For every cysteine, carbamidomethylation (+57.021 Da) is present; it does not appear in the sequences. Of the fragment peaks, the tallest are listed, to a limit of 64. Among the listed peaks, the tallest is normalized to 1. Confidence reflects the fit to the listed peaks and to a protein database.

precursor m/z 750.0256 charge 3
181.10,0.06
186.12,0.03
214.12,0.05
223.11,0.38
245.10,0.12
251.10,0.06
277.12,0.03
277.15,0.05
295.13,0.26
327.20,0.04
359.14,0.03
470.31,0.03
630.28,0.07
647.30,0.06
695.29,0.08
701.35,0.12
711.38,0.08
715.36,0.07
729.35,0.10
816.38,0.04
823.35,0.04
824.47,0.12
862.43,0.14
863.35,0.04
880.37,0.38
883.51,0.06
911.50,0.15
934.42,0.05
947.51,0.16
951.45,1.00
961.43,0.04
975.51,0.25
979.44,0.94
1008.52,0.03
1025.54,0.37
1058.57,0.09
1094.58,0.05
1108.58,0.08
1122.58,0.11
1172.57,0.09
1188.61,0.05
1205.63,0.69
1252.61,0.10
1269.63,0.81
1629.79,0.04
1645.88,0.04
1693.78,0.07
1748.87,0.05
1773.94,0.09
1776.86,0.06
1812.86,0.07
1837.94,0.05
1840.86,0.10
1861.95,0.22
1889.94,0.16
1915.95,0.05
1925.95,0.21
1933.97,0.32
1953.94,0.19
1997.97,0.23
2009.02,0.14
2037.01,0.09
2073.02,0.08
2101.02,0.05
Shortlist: {"SYCQRQGVPM[+15.9949]NSLRFLFE": "99%"}
Modified residues: oxidation on M10
Formula: C98H150N28O29S2
Theoretical neutral mass: 2247.0565 Da
Precursor mass error: -0.7 ppm
Explained intensity: 79%
Cleavages seen: 15 of 17
Taxon: Homo sapiens
Residues the ladder does not order: S1-Y2, Q4-R5
Fragment annotation:
951.45: a_8
979.44: b_8
1269.63: y_10
1205.63: y_10-CH4SO
223.11: a_2
880.37: b_7
1025.54: y_8
1933.97: y_16-CH4SO
295.13: y_2
1997.97: y_16
1925.95: a_16
1953.94: b_16
1889.94: b_16-CH4SO
911.50: y_7
245.10: internal PM[+15.9949]
824.47: y_6
1252.61: y_10-NH3
1840.86: b_15
1172.57: y_9
1773.94: y_15-CH4SO
2037.01: b_17-CH4SO
695.29: b_5
711.38: y_5
1108.58: y_9-CH4SO
2073.02: a_17
1693.78: b_14
715.36: internal PM[+15.9949]NSLR
1812.86: a_15
251.10: b_2
1776.86: b_15-CH4SO
1837.94: y_15
2101.02: b_17
823.35: b_6
1629.79: b_14-CH4SO
961.43: b_8-H2O
863.35: b_7-NH3
1645.88: y_14-CH4SO
1008.52: y_8-NH3
277.12: y_2-H2O
359.14: internal PM[+15.9949]N

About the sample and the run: The sample was prepared from Homo sapiens. Conditions of this sample: strain: HEK 293T cells (expression host); material: purified recombinant Sgk3 protein; extract: GluC digest. Protease used: Glu-C. The mass spectrometer was Q Exactive. Fragment m/z values are singly charged equivalents where a charge could be assigned, and as recorded otherwise.